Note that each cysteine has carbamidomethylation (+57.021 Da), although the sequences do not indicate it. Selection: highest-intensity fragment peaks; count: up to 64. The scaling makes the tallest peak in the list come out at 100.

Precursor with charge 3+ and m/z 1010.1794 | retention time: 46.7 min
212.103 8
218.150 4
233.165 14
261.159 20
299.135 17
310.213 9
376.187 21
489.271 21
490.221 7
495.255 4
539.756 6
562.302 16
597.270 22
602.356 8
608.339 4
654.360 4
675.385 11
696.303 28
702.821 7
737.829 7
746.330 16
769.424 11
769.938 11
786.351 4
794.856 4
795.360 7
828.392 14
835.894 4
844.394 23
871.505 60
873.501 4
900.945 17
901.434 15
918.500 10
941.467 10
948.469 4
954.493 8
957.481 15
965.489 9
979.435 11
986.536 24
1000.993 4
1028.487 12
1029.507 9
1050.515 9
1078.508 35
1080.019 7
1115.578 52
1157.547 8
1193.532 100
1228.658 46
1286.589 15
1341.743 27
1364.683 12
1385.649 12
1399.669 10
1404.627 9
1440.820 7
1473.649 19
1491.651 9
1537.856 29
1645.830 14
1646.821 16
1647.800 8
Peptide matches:
  GSHREEPWVDPNSPVLLEDPVLCALAK, 99%
Modified residues: only the fixed ones | Formula: C134H210N36O42S | Theoretical neutral mass: 3027.5124 Da | Matched intensity: 69% | Measured neutral mass: 3027.516 Da
Peak assignments:
int. PN	212.10
y2+	218.15
int. PNS	299.14
int. PVL	310.21
b8++	490.22
int. PNSPV	495.26
b9++	539.76
y5+	562.30
b10++	597.27
int. PNSPVL	608.34
int. PVLCAL	654.36
y6+	675.39
b6+	696.30
b12++	702.82
b13++	746.33
b14-NH3++	786.35
b14++	794.86
b14++ iso1	795.36
b15++	844.39
y8+	871.51
b16++	900.95
y17++	918.50
b17-H2O++	948.47
b17++	957.48
b8+	979.44
y9+	986.54
a9+	1050.52
b9+	1078.51
y10+	1115.58
b10+	1193.53
y11+	1228.66
y12+	1341.74
b12+	1404.63
y13+	1440.82
b13-H2O+	1473.65
b13+	1491.65
y14+	1537.86

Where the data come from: Sampled organism(s): Homo sapiens. The sample: run type: fraction series; strain: MHCC97H; material: cells; health: hepatocellular carcinoma; method: Q Exactive, data-dependent LC-MS/MS; fraction: fraction 6. Fragmentation mode: HCD.